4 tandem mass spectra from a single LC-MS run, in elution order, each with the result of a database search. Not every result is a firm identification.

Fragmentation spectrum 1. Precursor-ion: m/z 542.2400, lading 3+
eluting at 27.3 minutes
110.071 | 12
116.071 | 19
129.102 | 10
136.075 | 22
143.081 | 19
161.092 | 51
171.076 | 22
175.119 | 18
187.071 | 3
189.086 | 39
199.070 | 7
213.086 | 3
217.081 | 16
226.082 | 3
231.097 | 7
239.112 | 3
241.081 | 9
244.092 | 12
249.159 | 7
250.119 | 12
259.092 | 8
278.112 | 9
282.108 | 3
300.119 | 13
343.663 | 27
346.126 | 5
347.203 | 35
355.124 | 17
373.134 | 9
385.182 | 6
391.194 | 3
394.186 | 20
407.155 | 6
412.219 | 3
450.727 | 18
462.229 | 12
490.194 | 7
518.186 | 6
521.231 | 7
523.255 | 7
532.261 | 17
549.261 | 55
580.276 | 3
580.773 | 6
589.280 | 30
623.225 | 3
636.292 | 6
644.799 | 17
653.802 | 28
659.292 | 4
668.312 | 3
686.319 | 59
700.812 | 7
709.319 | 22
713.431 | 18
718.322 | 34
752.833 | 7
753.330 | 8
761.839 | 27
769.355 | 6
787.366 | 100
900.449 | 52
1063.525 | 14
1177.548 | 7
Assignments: y1 175.119, y3 347.203, y4 462.229, y5 549.261, y6 686.319, y6++ 343.663, y7 787.366, y7++ 394.186, y8 900.449, y8++ 450.727, y9++ 532.261, y10 1177.548, y10++ 589.280, y11++ 653.802, y12++ 718.322, y13++ 761.839, b2 189.086, y6-H2O 668.312, y7-H2O 769.355, y7-H2O++ 385.182, y9-H2O++ 523.255, y10-H2O++ 580.276, y10-NH3++ 580.773, y11-H2O++ 644.799, y12-H2O++ 709.319, y13-H2O++ 752.833, y13-NH3++ 753.330, b2-H2O 171.076, b3-H2O 300.119, a2 161.092, internal SE-H2O 199.070, internal SE 217.081, internal EN-H2O 226.082, internal EE-CO 231.097, internal TH 239.112, internal EE-H2O 241.081, internal EN 244.092, internal NY-CO 250.119, internal EE 259.092, internal NY 278.112, internal SEE 346.126, internal EEN-H2O 355.124, internal EEN 373.134, internal NYL 391.194, internal ENY 407.155, H immonium 110.071, Y immonium 136.075
Match: TSEENYLTHSDTAR picked at isotope +1 (fairly high)
Molecular formula: C66H102N20O28 | Protein match: tRNA (adenine(37)-N6)-methyltransferase (TRMO, Q9BU70)

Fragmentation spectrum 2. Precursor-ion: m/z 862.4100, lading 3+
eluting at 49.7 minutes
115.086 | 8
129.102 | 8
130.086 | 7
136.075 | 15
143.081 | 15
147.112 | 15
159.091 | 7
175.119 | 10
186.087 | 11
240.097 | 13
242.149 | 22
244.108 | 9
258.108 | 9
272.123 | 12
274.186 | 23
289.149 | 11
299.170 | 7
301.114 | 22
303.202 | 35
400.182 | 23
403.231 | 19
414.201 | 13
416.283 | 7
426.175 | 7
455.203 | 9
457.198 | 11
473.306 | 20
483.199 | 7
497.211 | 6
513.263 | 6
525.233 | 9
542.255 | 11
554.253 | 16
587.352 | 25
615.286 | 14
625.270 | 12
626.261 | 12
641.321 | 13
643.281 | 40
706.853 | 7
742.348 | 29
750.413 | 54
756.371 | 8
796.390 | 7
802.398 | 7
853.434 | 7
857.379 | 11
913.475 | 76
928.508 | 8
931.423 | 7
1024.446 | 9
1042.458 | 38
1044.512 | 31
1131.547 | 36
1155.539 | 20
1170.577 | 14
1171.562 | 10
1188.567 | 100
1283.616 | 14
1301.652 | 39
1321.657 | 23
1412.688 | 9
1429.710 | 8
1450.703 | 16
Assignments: y1 147.112, y3 303.202, y4 416.283, y5 473.306, y6 587.352, y7 750.413, y8 913.475, y9 1044.512, y10 1131.547, y11 1188.567, y12 1301.652, y13 1429.710, b2 143.081, b3 272.123, b4 400.182, b5 457.198, b6 643.281, b7 742.348, b8 857.379, b10 1042.458, b11 1155.539, y1-H2O 129.102, y1-NH3 130.086, y13-NH3 1412.688, b6-H2O 625.270, b6-NH3 626.261, b10-H2O 1024.446, a2 115.086, a6 615.286, internal QG 186.087, internal EQ-H2O 240.097, internal QL 242.149, internal GW 244.108, internal EQ 258.108, internal GQL 299.170, internal DGQ 301.114, Y immonium 136.075, W immonium 159.091
Match: AAEQGWVDGQLQLGSMYYNGIGVK picked at isotope +1 (fairly high)
Molecular formula: C115H174N30O36S | Protein match: Protein sel-1 homolog 1 (SEL1L, Q9UBV2)

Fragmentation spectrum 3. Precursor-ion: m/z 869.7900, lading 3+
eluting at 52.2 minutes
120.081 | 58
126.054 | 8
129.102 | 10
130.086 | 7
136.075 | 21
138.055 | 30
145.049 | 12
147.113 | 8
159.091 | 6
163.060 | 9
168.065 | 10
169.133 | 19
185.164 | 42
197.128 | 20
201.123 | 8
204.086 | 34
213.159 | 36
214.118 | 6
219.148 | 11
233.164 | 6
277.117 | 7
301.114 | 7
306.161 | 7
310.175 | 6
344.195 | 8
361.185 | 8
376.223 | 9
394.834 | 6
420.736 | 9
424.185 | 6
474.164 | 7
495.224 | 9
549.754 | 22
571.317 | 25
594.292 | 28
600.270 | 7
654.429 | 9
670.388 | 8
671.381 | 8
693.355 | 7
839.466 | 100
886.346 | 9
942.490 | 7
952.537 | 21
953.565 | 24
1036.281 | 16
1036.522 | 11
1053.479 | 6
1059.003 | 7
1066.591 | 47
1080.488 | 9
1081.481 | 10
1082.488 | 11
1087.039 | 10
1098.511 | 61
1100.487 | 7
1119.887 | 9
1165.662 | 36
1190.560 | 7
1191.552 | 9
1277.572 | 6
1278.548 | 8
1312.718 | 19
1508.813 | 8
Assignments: y1 147.113, y7 839.466, y9 1066.591, y10 1165.662, y11 1312.718, b2 213.159, b10 1098.511, y1-H2O 129.102, y1-NH3 130.086, b10-H2O 1080.488, b10-NH3 1081.481, a2 185.164, internal PV-CO 169.133, internal PV 197.128, internal VN 214.118, internal DNA 301.114, internal PVF 344.195, internal FVN 361.185, internal PYY 424.185, internal PYYA 495.224, internal PYYAV 594.292, internal PVFVNL 670.388, F immonium 120.081, Y immonium 136.075, b10-NH3 isotope 1082.488
Match: VIVEDQNDNAPVFVNLPYYAVVK picked at isotope +1 (fairly high)
Molecular formula: C121H184N28O36 | Protein match: Protocadherin Fat 1 (FAT1, Q14517)

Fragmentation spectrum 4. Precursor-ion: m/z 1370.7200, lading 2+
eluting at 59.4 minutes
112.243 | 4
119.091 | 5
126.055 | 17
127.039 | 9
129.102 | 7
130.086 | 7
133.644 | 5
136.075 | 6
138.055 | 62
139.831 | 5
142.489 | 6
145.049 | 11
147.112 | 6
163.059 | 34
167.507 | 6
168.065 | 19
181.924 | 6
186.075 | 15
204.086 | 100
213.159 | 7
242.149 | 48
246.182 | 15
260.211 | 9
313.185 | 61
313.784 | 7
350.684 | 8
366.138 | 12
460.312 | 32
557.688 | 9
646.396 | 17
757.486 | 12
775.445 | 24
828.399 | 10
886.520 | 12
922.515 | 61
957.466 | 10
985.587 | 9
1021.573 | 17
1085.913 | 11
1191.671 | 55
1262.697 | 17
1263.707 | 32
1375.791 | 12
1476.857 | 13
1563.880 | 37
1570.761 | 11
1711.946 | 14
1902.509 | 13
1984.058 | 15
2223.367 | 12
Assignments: y1 147.112, y2 246.182, y4 460.312, y5 646.396, y6 775.445, y7 922.515, y8 1021.573, y10 1191.671, y11 1262.697, y12 1375.791, y13 1476.857, y14 1563.880, b2 242.149, b3 313.185, y1-H2O 129.102, y1-NH3 130.086, internal LV 213.159, y11 isotope 1263.707
Match: IQALDSEGNTFSTLAGLVFEWTIVK picked at isotope +1 (medium); else IQALDSEGN(+0.98)TFSTLAGLVFEWTIVK (very low)
Either deamidation, or the instrument picked a heavier isotope.
Protein match: Nuclear pore membrane glycoprotein 210 (NUP210, Q8TEM1)

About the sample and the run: The sample under study is from Homo sapiens. The protein sample was treated with trypsin for digestion. The data were collected using HCD fragmentation.